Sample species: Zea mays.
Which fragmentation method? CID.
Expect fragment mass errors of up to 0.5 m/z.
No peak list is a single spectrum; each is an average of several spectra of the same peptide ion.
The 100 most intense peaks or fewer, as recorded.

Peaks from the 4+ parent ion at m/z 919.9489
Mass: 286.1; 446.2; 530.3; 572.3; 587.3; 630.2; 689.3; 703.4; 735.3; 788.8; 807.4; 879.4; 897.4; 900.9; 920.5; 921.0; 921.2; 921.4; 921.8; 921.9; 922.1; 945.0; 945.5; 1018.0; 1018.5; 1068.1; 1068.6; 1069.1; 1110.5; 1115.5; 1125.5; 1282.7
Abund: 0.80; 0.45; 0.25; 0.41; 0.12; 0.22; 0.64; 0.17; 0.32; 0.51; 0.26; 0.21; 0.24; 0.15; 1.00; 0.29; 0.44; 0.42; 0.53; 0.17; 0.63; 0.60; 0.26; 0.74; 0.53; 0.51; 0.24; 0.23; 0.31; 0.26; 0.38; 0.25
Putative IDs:
- VWAETFYAM(+15.99)AENNVMFEGILLKPSM(+15.99)VTPGAEAK (55%)
- VWAETFYAM(+15.99)AENNVM(+15.99)FEGILLKPSMVTPGAEAK (25%)
These differ only in where the modification sits.
Assignments for the first candidate: 286.1 is b2; 572.3 is y6; 587.3 is b5; 879.4 is b7-18 or y17^2; 897.4 is b7; 1018.0 is y19^2; 1068.1 is y20^2; 1110.5 is b19^2; 1115.5 is b9